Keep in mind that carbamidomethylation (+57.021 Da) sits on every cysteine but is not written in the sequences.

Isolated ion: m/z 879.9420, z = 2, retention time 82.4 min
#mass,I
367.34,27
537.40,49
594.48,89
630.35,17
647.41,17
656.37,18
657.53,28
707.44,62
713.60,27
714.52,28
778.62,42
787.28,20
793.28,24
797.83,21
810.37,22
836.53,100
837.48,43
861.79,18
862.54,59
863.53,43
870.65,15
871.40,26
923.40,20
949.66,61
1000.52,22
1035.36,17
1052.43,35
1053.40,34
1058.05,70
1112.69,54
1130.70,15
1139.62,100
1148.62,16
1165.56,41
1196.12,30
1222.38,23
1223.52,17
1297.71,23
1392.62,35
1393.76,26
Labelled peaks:
836.53	y8
594.48	y6
707.44	y7
949.66	y9
1112.69	y10
537.40	y5
837.48	y8 iso1
1165.56	b10
1052.43	b9
1392.62	b13
367.34	y3
713.60	y13²⁺
1393.76	b13 iso1
793.28	b7-NH3
1297.71	y12
810.37	b7
923.40	b8
787.28	y14²⁺
630.35	b6-NH3
647.41	b6
1148.62	b10-NH3
Peptide: DAFQNAYLELGGLGER[+6.0201]
Probability correct: 99%
Alternative assignments: nothing close
Mods: a heavy SILAC label on R16; Chemical formula: C71[13C]6H117N21O26; Calculated mass: 1757.8680 Da; Precursor error: +0.8 ppm; Share of listed intensity explained: 56%; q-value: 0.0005; Protein match: Sodium/potassium-transporting ATPase subunit alpha-1 (Atp1a1, Q8VDN2); Location: 536-551; Neutral mass: 1757.869 Da; Residues the ladder does not order: D1-A2, N5-A6, G12-L13, G14-R16

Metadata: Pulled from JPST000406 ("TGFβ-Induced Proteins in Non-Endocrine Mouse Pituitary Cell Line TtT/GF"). The sample was taken from Mus musculus. Sample details: strain: TtT/GF; material: cultured cells; silac mix: vehicle (light) and TGFβ (heavy); fraction: fraction 1. Enzyme: trypsin. The instrument used was LTQ Orbitrap. Fragment tolerance: 0.5 m/z.